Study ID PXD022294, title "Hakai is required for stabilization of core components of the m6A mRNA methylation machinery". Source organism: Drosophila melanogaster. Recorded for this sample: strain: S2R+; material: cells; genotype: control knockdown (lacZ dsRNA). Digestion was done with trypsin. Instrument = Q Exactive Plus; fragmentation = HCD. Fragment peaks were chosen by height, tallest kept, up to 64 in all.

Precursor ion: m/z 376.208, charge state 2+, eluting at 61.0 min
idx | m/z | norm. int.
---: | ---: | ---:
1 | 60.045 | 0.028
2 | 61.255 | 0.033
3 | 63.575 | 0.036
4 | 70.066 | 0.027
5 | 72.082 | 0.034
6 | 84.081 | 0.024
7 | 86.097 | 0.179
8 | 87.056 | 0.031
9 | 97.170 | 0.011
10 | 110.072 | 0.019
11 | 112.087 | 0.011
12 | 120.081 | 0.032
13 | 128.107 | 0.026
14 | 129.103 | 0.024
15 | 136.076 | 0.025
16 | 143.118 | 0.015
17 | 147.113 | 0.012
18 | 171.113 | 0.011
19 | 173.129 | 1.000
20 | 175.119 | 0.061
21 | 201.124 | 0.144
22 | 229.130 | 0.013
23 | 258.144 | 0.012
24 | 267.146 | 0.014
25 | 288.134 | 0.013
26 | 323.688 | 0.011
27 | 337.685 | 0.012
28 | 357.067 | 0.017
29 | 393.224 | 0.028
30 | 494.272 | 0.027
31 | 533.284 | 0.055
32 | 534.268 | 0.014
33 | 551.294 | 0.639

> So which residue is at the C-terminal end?
R, that is, arginine.

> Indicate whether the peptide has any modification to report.
No modification to report.

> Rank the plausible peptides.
{"SIGTFAR": "95%"}

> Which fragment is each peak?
{"173.129": "a2", "551.294": "y5", "86.097": "imm. L/I", "201.124": "b2", "175.119": "y1", "533.284": "y5-H2O", "120.081": "imm. F", "60.045": "a1", "393.224": "y3", "494.272": "y4", "143.118": "int. IG-CO", "267.146": "y5-H2O++", "534.268": "y5-NH3", "229.130": "y2-NH3", "258.144": "b3", "171.113": "int. IG", "112.087": "imm. R-NH3", "323.688": "y6-H2O++"}

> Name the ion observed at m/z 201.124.
The signal at m/z 201.124 corresponds to b2, namely the first 2 residues (SI), charge 1+.

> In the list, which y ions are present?
y1, y3, y4 and y5.